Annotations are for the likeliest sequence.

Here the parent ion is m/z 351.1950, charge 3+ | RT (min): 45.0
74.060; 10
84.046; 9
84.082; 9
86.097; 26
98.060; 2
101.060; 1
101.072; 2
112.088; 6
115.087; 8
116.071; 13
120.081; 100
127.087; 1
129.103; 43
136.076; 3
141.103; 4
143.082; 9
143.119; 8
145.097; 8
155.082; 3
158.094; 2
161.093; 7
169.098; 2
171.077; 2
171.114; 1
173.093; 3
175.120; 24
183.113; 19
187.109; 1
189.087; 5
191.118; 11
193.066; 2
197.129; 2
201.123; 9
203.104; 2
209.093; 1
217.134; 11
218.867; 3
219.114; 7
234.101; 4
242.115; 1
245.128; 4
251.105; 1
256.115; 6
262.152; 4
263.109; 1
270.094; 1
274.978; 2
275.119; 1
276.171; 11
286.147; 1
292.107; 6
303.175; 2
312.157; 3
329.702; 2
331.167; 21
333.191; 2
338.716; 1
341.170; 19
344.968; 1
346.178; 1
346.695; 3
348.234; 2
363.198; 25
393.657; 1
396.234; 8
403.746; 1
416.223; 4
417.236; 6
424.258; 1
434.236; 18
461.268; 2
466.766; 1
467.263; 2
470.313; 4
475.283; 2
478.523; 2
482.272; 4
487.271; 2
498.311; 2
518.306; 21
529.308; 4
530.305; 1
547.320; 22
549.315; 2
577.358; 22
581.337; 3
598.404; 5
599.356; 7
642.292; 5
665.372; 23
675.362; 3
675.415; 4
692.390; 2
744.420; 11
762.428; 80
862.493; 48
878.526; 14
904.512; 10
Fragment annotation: 175.12 [y1 +R]; 518.31 [y4 +TNK]; 665.37 [y5 +F]; 333.19 [y5++]; 762.43 [y6 +P]; 417.24 [y7++ +A]; 219.11 [b2 +FA]; 158.09 [y1-NH3]; 744.42 [y6-H2O]; 191.12 [a2]; 346.18 [internal PFT]; 74.06 [T immonium]; 84.08 [K-NH3 immonium]; 112.09 [R-NH3 immonium]; 120.08 [F immonium]
Assignment: FAAPFTNKR
Match probability: 0.99
Chemical formula: C49H74N14O12; Calculated mass: 1050.5611 Da; Precursor mass error: +2.0 ppm; Share of listed intensity explained: 37%; Cleavages seen: 5 of 8; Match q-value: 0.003; Protein: Coenzyme Q-binding protein COQ10 homolog A, mitochondrial (COQ10A, Q96MF6); Organism: Homo sapiens; Precursor neutral mass: 1050.563 Da; Residues the ladder does not order: F1-A2, T6-K8

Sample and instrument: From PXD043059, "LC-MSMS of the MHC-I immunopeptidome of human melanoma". The analysed material came from Homo sapiens. The study maps the MHC class I immunopeptidome of human melanoma to identify tumor antigens for immunotherapy. HLA class I-bound peptides were immunopurified and sequenced by LC-MS/MS, and the peptides were identified against sample-specific databases built from RNA-sequencing. The deposited runs come from several melanoma samples (cell lines or tumor tissues), each injected once or twice, with no treatment groups. The peptides were measured without protease digestion. Spectra from orbitrap.